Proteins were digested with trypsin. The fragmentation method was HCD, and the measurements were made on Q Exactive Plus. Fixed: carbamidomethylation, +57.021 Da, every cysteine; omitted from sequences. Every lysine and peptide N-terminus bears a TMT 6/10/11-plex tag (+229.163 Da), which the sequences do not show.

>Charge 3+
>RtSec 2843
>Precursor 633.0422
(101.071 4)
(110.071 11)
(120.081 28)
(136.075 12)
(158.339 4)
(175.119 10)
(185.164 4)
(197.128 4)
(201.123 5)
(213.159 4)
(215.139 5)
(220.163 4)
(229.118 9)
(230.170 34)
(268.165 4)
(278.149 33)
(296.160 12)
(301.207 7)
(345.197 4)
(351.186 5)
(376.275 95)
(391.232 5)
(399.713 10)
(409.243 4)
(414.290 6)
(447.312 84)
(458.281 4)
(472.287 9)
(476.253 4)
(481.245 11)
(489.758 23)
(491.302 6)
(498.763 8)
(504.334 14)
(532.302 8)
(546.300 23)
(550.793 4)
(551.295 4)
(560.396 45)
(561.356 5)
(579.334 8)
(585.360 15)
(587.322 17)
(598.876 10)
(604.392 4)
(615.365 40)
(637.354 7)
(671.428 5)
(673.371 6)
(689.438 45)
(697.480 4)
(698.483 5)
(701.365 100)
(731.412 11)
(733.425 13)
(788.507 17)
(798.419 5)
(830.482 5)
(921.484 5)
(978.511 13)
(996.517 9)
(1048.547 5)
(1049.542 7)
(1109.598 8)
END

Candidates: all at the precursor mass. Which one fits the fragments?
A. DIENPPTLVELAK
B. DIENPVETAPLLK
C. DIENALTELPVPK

Option A: DIENPPTLVELAK. Matched b and y ions: 13 for A, 7 for B and 6 for C.

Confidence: 0.99
Matched peaks: 376.275 y1 | 447.312 y2 | 560.396 y3 | 689.438 y4 | 788.507 y5 | 598.876 y9++ | 345.197 b1 | 458.281 b2 | 587.322 b3 | 701.365 b4 | 798.419 b5 | 996.517 b7 | 1109.598 b8 | 671.428 y4-H2O | 978.511 b7-H2O | 673.371 a4 | 185.164 LV-CO internal | 197.128 TL-H2O internal | 201.123 VE-CO internal | 213.159 LV internal | 215.139 TL internal | 229.118 VE internal | 278.149 PPT-H2O internal | 296.160 PPT internal | 409.243 PPTL internal | 637.354 PPTLVE internal | 230.170 cleaved tag